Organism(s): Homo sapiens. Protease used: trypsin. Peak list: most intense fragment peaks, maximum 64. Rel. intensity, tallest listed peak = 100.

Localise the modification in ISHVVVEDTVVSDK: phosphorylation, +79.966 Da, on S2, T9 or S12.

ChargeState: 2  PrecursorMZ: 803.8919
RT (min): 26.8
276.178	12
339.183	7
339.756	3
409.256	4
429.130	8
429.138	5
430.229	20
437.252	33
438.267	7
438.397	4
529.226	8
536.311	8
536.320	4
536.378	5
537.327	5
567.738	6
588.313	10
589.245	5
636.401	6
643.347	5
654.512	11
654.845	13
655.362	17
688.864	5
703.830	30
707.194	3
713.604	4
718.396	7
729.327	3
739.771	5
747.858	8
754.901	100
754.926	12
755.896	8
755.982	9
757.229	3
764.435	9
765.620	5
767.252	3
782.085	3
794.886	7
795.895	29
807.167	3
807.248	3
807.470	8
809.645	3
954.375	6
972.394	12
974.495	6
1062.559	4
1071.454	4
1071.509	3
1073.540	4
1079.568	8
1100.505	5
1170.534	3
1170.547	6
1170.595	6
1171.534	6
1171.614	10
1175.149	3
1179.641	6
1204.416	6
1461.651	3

It sits on S12: ISHVVVEDTVVS(ph)DK. When tested against y3 at 429.138 and b10 at 1079.568, the placement at S12 holds and the placement at T9 does not. Supporting ion data: b4 at 437.252, y12++ at 703.830 and y8 at 972.394. Fit: S12, not S2.

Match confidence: firm, 99%
Annotated peaks: 409.256 (a4); 429.138 (y3); 430.229 (y4-H3PO4); 437.252 (b4); 536.320 (b5); 654.845 (y12-H3PO4++); 703.830 (y12++); 754.901 (precursor-H3PO4++); 764.435 (b7); 794.886 (precursor-H2O++); 954.375 (y8-H2O); 972.394 (y8); 1071.454 (y9); 1079.568 (b10); 1170.534 (y10); 1171.614 (y11-H3PO4)